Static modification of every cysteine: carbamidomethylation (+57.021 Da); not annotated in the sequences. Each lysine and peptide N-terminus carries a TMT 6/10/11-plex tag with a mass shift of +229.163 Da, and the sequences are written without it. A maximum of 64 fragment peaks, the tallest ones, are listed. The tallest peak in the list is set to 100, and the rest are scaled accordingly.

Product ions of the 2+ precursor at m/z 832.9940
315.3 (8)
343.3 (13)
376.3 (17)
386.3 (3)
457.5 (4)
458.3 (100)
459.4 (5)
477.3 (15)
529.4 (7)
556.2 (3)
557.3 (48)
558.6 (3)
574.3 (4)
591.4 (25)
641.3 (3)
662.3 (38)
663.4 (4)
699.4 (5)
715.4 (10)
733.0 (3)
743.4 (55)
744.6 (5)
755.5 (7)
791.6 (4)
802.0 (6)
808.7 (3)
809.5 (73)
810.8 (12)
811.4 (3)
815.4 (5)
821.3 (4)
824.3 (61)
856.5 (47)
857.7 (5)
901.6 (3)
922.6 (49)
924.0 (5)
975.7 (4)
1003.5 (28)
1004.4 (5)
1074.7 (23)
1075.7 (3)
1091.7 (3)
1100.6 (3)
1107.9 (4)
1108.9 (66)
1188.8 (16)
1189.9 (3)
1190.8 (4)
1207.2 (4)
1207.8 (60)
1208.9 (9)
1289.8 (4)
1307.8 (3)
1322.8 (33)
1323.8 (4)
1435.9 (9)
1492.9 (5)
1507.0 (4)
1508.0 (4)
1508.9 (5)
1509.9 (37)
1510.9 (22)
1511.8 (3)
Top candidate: IDVWLFANTK
ID confidence: very high
Modified residues: only the fixed ones
Chemical formula: C74[13C]8H127N15[15N]2O19
Precursor mass error: +1.9 ppm
Bond coverage: 9 of 9
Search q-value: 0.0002
Species: Paratrimastix pyriformis
Marked peaks:
315.3 (8) "a1"
343.3 (13) "b1"
376.3 (17) "y1"
386.3 (3) "?"
457.5 (4) "?"
458.3 (100) "b2"
459.4 (5) "?"
477.3 (15) "y2"
529.4 (7) "a3"
556.2 (3) "?"
557.3 (48) "b3"
558.6 (3) "?"
574.3 (4) "y3-17"
591.4 (25) "y3"
641.3 (3) "?"
662.3 (38) "y4"
663.4 (4) "y4 iso1"
699.4 (5) "?"
715.4 (10) "a4"
733.0 (3) "?"
743.4 (55) "b4"
744.6 (5) "?"
755.5 (7) "?"
791.6 (4) "y5-18"
802.0 (6) "?"
808.7 (3) "?"
809.5 (73) "y5"
810.8 (12) "?"
811.4 (3) "?"
815.4 (5) "?"
821.3 (4) "?"
824.3 (61) "p-18^2"
856.5 (47) "b5"
857.7 (5) "b5 iso1"
901.6 (3) "?"
922.6 (49) "y6"
924.0 (5) "?"
975.7 (4) "a6"
1003.5 (28) "b6"
1004.4 (5) "b6 iso1"
1074.7 (23) "b7"
1075.7 (3) "b7 iso1"
1091.7 (3) "y7-17"
1100.6 (3) "?"
1107.9 (4) "?"
1108.9 (66) "y7"
1188.8 (16) "b8"
1189.9 (3) "?"
1190.8 (4) "?"
1207.2 (4) "?"
1207.8 (60) "y8"
1208.9 (9) "y8 iso1"
1289.8 (4) "b9"
1307.8 (3) "?"
1322.8 (33) "y9"
1323.8 (4) "y9 iso1"
1435.9 (9) "?"
1492.9 (5) "?"
1507.0 (4) "?"
1508.0 (4) "?"
1508.9 (5) "?"
1509.9 (37) "?"
1510.9 (22) "?"
1511.8 (3) "?"

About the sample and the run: The analysed material came from Paratrimastix pyriformis. Sample details: material: cells; tmt channels: differential centrifugation subcellular fractions (LOPIT). Digestion protease: trypsin. Run on Orbitrap Fusion, fragmented with CID. MS2 resolution: low (0.5 m/z tolerance).